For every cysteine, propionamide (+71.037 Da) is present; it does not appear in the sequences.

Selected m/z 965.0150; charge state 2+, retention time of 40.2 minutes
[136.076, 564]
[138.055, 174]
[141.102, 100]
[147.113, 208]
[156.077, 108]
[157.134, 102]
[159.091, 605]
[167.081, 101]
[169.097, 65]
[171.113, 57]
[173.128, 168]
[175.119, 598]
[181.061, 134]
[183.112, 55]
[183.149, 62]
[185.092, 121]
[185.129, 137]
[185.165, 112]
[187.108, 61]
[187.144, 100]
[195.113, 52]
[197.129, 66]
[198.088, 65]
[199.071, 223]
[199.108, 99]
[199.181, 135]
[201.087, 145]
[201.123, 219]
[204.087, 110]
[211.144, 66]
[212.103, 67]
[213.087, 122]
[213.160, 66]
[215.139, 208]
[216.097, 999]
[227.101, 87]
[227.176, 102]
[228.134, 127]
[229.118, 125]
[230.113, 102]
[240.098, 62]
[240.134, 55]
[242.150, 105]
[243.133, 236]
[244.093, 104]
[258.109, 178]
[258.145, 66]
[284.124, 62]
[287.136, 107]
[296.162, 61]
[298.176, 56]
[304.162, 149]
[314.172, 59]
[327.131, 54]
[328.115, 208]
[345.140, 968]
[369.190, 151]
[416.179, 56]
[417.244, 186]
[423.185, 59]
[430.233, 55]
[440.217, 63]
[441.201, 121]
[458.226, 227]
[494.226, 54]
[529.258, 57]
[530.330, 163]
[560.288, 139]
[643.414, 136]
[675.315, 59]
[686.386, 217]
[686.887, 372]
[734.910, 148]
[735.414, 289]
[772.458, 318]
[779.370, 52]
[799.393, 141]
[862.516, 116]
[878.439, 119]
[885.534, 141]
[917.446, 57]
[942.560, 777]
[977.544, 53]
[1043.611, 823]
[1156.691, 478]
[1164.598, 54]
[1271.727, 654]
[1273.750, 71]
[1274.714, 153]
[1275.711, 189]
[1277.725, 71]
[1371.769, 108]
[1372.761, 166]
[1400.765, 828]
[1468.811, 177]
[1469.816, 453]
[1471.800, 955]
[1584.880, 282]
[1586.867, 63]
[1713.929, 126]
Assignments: y1 +R (175.119), y2 +E (304.162), y3 +L (417.244), y4 +L (530.330), y5 +I (643.414), y6 +E (772.458), y7 +I (885.534), y8 +G (942.560), y9 +T (1043.611), y10 +L (1156.691), y11 +D (1271.727), y12 +E (1400.765), y13 +A (1471.800), y14 +L (1584.880), y15 +E (1713.929), b2 +SQ (216.097), b3 +E (345.140), b4 +L (458.226), b5 +A (529.258), y2-17 (287.136), b2-18 (198.088), b2-17 (199.071), b3-18 (327.131), b3-17 (328.115), b4-18 (440.217), b4-17 (441.201), int LA-28 (157.134), int GI (171.113), int LA (185.129), int LT-28 (187.144), int LT-18 (197.129), int IL-28 (199.181), int AE (201.087), int DL-28 (201.123), int LT (215.139), int IL (227.176), int DL (229.118), int QE-28 (230.113), int QE-18 (240.098), int EL (243.133), int QE (258.109), int ELA-18 (296.162), int ELA (314.172)
Assignment: SQELAEDLTGIEILLER
Estimated probability: 99%
Next best: none in contention
Mods: none | Formula: C83H141N21O31 | Calculated monoisotopic mass: 1928.0102 Da | Precursor error: +2.7 ppm | Share of listed intensity explained: 61% | Bonds covered: 15 of 16 | From protein: Spectrin alpha chain, erythrocytic 1 (SPTA1, P02549) | Residues: 1314-1330 | Species: Homo sapiens | Precursor neutral mass: 1928.015 Da | Peptide ends: one end was not made by the enzyme

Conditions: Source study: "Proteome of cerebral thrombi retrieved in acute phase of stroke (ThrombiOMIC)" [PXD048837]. The material is from Homo sapiens. Digest: trypsin. Fragmentation was carried out by HCD, with Q Exactive as the instrument.